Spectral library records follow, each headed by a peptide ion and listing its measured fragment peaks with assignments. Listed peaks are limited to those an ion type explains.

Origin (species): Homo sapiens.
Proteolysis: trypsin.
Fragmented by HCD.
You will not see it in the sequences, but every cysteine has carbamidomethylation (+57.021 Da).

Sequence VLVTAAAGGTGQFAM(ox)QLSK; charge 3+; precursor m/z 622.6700
120.082 39 imm(F)
129.103 12 y1-H2O
130.087 8 y1-NH3
147.113 14 y1
173.093 13 int(TA)
183.114 8 int(VT-H2O)
185.166 95 a2
186.088 12 int(GQ)
201.124 12 int(VT)
213.161 100 b2
234.146 42 y2
244.130 17 int(TAA)
254.151 13 int(VTA-H2O)
272.162 10 int(VTA)
312.229 14 b3
315.168 9 int(TAAA)
343.201 11 int(VTAA)
347.230 16 y3
475.290 15 y4
537.341 8 b6-H2O
555.352 14 b6
626.388 8 b7
629.365 16 y6-CH4SO
693.362 55 y6
718.355 8 y15-H2O^2
776.433 22 y7-CH4SO
840.432 61 y7
951.464 8 y8-NH3
961.516 10 y9-CH4SO
968.492 9 y8
1025.513 18 y9
1240.603 17 y12
Certainty: 99%